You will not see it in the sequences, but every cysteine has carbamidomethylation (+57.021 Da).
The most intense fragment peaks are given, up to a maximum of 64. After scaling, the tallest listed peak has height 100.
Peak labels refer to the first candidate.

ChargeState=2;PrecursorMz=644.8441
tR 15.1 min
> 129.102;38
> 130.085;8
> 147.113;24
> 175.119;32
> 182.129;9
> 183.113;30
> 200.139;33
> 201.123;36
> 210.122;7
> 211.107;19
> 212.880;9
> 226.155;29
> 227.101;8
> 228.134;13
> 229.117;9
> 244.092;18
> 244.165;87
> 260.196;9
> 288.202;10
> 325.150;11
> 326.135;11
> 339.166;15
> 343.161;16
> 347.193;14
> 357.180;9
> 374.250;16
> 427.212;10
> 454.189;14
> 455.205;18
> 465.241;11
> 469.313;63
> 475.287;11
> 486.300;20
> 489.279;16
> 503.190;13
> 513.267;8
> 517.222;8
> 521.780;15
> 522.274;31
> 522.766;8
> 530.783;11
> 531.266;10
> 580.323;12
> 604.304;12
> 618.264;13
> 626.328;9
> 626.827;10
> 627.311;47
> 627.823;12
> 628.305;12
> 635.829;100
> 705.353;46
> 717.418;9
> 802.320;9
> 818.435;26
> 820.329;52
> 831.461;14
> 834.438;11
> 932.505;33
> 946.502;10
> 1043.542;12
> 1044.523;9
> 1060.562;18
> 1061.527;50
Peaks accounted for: 147.113 (y(1)) | 347.193 (y(3)) | 475.287 (y(4)) | 717.418 (y(6)) | 831.461 (y(7)) | 932.505 (y(8)) | 1060.562 (y(9)) | 530.783 (y(9)²⁺) | 580.323 (y(10)²⁺) | 229.117 (b(2)) | 357.180 (b(3)) | 129.102 (y(1)-H2O) | 130.085 (y(1)-NH3) | 1043.542 (y(9)-NH3) | 521.780 (y(9)-H2O²⁺) | 522.274 (y(9)-NH3²⁺) | 211.107 (b(2)-H2O) | 339.166 (b(3)-H2O) | 201.123 (a(2)) | 635.829 (precursor-H2O²⁺)
Candidate: EVQTNELKAEK, 99%
Monoisotopic mass: 1287.6670 Da
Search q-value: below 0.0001
Neutral mass: 1287.674 Da

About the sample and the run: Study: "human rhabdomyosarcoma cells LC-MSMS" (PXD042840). The origin of the sample is Homo sapiens. Recorded for this sample: strain: RD cell line; EV-A71 strain H; material: cells; medium: DMEM with 2% FBS; treatment: EV-A71 infection + Pien Tze Huang; dose: 20 µg/mL Pien Tze Huang; MOI 0.01; time: 24 h. Cleaved with trypsin. Instrument: Q Exactive HF, HCD.